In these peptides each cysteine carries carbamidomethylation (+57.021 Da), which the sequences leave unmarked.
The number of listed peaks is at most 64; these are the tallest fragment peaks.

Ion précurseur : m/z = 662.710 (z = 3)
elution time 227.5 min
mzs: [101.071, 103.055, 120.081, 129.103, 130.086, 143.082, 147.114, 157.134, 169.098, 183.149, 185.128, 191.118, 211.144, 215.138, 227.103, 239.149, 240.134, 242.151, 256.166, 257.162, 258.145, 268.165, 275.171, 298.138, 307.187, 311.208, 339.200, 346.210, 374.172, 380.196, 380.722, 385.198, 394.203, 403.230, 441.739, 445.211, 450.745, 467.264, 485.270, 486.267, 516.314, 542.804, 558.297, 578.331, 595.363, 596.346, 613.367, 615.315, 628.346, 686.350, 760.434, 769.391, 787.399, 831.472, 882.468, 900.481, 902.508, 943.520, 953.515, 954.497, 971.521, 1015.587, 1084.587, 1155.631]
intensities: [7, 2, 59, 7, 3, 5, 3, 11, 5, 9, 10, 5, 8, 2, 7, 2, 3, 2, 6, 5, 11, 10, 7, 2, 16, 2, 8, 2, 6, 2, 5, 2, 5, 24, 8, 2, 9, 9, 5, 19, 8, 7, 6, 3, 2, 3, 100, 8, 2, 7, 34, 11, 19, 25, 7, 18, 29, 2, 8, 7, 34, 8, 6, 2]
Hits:
1. APEFLQTLAIAAFPLGAQK | 0.98
Molecular formula: C94H148N22O25 | Matched intensity: 87%
Peak annotations: y1 (147.11) | y2 (275.17) | y3 (346.21) | y4 (403.23) | y5 (516.31) | y6 (613.37) | y6^2+ (307.19) | y7 (760.43) | y7^2+ (380.72) | y8 (831.47) | y9 (902.51) | y10 (1015.59) | b2 (169.10) | b3 (298.14) | b4 (445.21) | b5 (558.30) | b6 (686.35) | b7 (787.40) | b8 (900.48) | b9 (971.52) | b11 (1155.63) | y1-18 (129.10) | y1-17 (130.09) | y2-18 (257.16) | y2-17 (258.15) | y6-17 (596.35) | b7-18 (769.39) | b8-18 (882.47) | b9-18 (953.52) | b9-17 (954.50) | a9 (943.52) | AA internal (143.08) | LA-28 internal (157.13) | PL-28 internal (183.15) | LA internal (185.13) | PL internal (211.14) | TL internal (215.14) | PE internal (227.10) | LQ internal (242.15) | AIA internal (256.17) | PLG internal (268.17) | PLGA internal (339.20) | PEF internal (374.17) | PLGAQ internal (467.26) | PEFLQ internal (615.32) | imm. Q (101.07) | imm. F (120.08)

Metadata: Source organism: Homo sapiens. Sample details: material: formalin-fixed paraffin-embedded tumor tissue; clinical group: diffuse large B-cell lymphoma; mixed: patient tumor and super-SILAC cell line standard; extract: tryptic peptides, strong anion exchange fractionation. Protease for the digest: trypsin. Peptide fragmentation: HCD.